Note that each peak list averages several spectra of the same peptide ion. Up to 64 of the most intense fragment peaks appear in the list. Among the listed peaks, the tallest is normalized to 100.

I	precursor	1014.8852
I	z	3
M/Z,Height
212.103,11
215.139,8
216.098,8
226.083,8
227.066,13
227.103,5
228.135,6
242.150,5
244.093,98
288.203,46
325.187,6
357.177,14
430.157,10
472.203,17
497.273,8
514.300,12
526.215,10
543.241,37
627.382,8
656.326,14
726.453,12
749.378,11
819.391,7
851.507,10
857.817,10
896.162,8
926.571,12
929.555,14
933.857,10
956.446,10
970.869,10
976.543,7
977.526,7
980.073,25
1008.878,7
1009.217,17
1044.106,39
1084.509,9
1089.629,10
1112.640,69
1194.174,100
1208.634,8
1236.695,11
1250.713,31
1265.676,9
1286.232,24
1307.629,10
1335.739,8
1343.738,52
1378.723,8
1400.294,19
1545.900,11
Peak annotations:
216.098 a2
226.083 b2-H2O
227.066 b2-NH3
227.103 internal PE
242.150 internal QI
244.093 b2
288.203 y2
357.177 b3
472.203 b4
497.273 y4-NH3
514.300 y4
526.215 b5-NH3
543.241 b5
627.382 y5
656.326 b6
726.453 y6
749.378 b13 2+
819.391 b7
851.507 y14 2+
896.162 y23 3+
926.571 y8
929.555 y16 2+
933.857 y24 3+
956.446 b8
976.543 y25 3+
977.526 b17 2+
980.073 y17 2+
1008.878 precursor-H2O 3+
1009.217 precursor-NH3 3+
1044.106 y18 2+
1084.509 b9
1089.629 y9
1112.640 y19 2+
1194.174 y20 2+
1208.634 b21 2+
1236.695 y10
1250.713 y21 2+
1286.232 y22 2+
1343.738 y23 2+
1400.294 y24 2+
1545.900 y13
Possible sequences:
1. DQIDAIYHQTGVRPLVFYSIVLPEIR (0.99)
PTMs: none | Bond coverage: 19 of 25 | Protein match: Phosphoenolpyruvate synthase regulatory protein (ppsR, P0A8A4) | Position in protein: 54-79 | Residues the ladder does not order: G11-V12, P14-V16, S19-I20, P23-E24, I25-R26

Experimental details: Biological source: Escherichia coli. Peptides were fragmented with HCD.